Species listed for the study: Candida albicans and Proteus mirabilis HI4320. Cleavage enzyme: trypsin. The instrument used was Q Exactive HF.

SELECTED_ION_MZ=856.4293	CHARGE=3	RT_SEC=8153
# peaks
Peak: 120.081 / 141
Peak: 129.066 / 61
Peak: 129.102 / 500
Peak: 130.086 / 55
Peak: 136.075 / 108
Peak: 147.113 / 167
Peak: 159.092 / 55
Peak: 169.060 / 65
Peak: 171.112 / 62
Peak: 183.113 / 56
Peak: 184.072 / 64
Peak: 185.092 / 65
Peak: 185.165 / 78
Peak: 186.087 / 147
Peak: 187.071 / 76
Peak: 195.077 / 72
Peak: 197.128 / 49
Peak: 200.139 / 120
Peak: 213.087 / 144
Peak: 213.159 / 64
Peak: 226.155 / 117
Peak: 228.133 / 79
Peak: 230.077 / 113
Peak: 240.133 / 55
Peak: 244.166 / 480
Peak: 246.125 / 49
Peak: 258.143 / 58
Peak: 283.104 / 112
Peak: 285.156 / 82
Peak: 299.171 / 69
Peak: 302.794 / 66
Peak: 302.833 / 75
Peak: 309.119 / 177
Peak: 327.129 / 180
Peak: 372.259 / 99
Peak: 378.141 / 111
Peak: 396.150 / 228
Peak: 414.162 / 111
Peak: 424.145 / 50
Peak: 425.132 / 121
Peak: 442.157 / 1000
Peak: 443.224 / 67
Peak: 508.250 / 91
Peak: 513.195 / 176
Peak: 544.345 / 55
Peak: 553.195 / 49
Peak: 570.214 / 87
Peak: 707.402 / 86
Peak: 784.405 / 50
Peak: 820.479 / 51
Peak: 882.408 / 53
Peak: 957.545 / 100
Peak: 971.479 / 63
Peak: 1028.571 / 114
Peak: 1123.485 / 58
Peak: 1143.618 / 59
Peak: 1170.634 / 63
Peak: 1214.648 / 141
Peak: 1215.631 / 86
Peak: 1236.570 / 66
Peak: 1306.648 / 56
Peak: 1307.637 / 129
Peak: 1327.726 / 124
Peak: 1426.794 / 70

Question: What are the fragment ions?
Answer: 442.16 is b4; 129.10 is y1-18; 244.17 is y2; 327.13 is b3; 309.12 is b3-18; 513.20 is b5; 147.11 is y1; 186.09 is int GQ; 213.09 is b2; 1214.65 is y11; 1327.73 is y12; 425.13 is b4-17; 200.14 is int AK; 226.16 is y2-18; 1028.57 is y9; 230.08 is int ND; 414.16 is a4; 136.08 is immonium Y; 957.55 is y8; 372.26 is y3; 570.21 is b6; 707.40 is y6; 285.16 is int GQV; 228.13 is int QV; 185.17 is int VI-28; 187.07 is int DA; 195.08 is b2-18; 1426.79 is y13; 299.17 is int LGQ; 185.09 is a2; 213.16 is int VI; 171.11 is int GL; 129.07 is int AG; 1143.62 is y10; 258.14 is int SGL; 1123.49 is b12-18; 544.35 is y5; 240.13 is int SGL-18; 130.09 is y1-17; 820.48 is y7; 424.15 is b4-18; 553.20 is b6-17

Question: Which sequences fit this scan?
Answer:
  (-17.03)-QTNDAGESGLGQVIADAHLYTAKPK: confident, 99%

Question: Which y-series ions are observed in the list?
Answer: y1, y2, y3, y5, y6, y7, y8, y9, y10, y11, y12 and y13.

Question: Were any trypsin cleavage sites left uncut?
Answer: There are none.